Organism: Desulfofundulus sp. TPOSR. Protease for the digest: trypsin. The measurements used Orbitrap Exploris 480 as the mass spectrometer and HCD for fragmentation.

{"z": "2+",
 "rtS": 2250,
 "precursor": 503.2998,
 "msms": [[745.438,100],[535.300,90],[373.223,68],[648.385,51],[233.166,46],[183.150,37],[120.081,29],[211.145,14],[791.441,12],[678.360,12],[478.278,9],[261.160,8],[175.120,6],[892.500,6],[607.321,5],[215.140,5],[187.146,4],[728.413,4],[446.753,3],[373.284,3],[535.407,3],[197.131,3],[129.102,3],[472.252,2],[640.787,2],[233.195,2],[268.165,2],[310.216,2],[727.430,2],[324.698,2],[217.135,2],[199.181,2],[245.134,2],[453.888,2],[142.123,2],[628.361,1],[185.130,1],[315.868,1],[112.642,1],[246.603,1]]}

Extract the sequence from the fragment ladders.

From precursor m/z 503.2998 and charge 2+, the neutral mass comes to 1004.585 Da.

y ladder, read from the C-terminal end, beginning with water plus a proton (19.018):
y1 175.120: +156.102 = R
y? 478.278: +303.158 = possibly F + R (order not shown)
y? 535.300: +57.022 = G
y? 648.385: +113.085 = L/I
y? 745.438: +97.053 = P
y? 892.500: +147.062 = F
MH+ minus the last y ion: 113.09 = L/I

These steps get as far as LFPLG[303.158]R, leaving the gaps open. I and L are not distinguished.

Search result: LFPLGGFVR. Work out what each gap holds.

303.158: GFV, 303.158 by calculation
Peptide mass: 1004.581 Da (calculated).

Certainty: 99%
Matched peaks: 120.08 -> imm(F) | 175.12 -> y1 | 183.15 -> internal-PL-CO | 211.15 -> internal-PL | 233.17 -> a2 | 261.16 -> b2 | 268.17 -> internal-PLG | 324.70 -> y6++ | 373.22 -> y7++ | 446.75 -> y8++ | 478.28 -> y4 | 535.30 -> y5 | 648.39 -> y6 | 728.41 -> y7-NH3 | 745.44 -> y7 | 892.50 -> y8